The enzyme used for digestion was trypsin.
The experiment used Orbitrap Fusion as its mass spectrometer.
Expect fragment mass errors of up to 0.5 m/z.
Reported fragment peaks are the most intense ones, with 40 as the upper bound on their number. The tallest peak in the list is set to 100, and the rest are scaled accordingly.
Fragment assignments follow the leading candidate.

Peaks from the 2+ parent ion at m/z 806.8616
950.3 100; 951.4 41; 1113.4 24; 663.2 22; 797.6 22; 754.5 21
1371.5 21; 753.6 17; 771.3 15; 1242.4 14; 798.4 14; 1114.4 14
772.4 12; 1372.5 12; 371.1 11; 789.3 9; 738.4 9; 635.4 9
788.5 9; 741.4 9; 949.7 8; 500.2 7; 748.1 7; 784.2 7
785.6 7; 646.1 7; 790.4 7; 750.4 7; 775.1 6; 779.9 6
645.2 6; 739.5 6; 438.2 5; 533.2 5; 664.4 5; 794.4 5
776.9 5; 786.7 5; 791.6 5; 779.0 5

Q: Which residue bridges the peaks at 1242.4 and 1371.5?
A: Measured gap 129.1 versus residue mass 129.0: a match to glutamate (E).

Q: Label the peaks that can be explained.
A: {"b3": 371.1, "y3": 438.2, "b4": 500.2, "b5-H2O": 645.2, "b5-NH3": 646.1, "b5": 663.2, "b5 iso1": 664.4, "y7": 738.4, "y7 iso1": 739.5, "y13-H2O²⁺": 741.4, "y13²⁺": 750.4, "precursor-H2O²⁺": 797.6, "y9": 950.3, "y9 iso1": 951.4, "y10": 1113.4, "y10 iso1": 1114.4, "y11": 1242.4, "y12": 1371.5, "y12 iso1": 1372.5}

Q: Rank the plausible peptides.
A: LQEEYPDGGDAYQK
Certainty: confident, 99%

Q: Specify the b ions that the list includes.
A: b3, b4 and b5.

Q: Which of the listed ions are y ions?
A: y3, y7, y9, y10, y11, y12 and y13.